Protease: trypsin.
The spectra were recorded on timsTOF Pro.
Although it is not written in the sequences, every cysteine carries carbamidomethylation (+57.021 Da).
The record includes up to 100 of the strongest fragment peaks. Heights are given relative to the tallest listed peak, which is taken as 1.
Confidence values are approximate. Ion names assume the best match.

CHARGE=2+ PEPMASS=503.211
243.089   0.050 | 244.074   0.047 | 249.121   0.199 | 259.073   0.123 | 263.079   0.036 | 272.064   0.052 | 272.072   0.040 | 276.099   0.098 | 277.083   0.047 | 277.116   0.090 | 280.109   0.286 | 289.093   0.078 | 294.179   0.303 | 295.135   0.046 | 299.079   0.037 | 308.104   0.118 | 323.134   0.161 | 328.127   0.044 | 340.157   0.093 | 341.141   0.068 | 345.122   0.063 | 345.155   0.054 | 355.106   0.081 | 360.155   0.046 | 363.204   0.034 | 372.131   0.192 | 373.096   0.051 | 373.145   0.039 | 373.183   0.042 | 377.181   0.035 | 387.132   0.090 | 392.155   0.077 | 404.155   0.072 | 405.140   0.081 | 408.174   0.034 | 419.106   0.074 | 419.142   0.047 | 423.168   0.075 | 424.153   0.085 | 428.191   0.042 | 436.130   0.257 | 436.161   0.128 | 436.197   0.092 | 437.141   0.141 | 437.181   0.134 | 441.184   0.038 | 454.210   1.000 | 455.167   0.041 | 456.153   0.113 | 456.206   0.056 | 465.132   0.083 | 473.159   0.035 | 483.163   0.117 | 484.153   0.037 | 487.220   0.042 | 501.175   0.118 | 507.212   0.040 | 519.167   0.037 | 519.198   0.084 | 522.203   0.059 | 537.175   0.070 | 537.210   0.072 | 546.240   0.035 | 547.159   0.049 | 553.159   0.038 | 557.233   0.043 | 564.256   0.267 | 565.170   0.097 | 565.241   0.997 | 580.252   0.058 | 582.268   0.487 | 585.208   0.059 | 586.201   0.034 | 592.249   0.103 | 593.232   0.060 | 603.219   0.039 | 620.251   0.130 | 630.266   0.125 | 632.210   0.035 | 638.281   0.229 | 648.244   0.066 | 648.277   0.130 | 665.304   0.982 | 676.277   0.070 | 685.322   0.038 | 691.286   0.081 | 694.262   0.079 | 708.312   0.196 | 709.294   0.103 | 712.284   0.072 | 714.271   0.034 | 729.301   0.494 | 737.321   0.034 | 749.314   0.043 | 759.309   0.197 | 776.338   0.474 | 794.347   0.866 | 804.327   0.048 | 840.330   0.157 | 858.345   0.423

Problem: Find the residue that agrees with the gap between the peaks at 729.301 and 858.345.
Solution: The gap equals 129.044 and corresponds to glutamate (E), which has a residue mass of 129.043.

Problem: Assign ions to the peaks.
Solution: 249.121 is a2, 277.116 is b2, 294.179 is y2, 360.155 is b3-64, 387.132 is int(EM(ox)Q-18), 405.140 is int(EM(ox)Q), 424.153 is b3, 436.130 is int(M(ox)QC), 436.161 is int(QCF), 436.197 is y3-18, 437.181 is y3-17, 454.210 is y3, 564.256 is y4-18, 565.170 is int(EM(ox)QC), 565.241 is y4-17, 582.268 is y4, 648.244 is b5-64, 665.304 is y5-64, 729.301 is y5, 794.347 is y6-64, 840.330 is y6-18, 858.345 is y6

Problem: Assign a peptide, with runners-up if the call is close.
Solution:
#1 FEM(ox)QCFK: almost certain

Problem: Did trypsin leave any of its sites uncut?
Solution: Missed sites: 0.

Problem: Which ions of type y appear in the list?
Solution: y2, y3, y4, y5 and y6.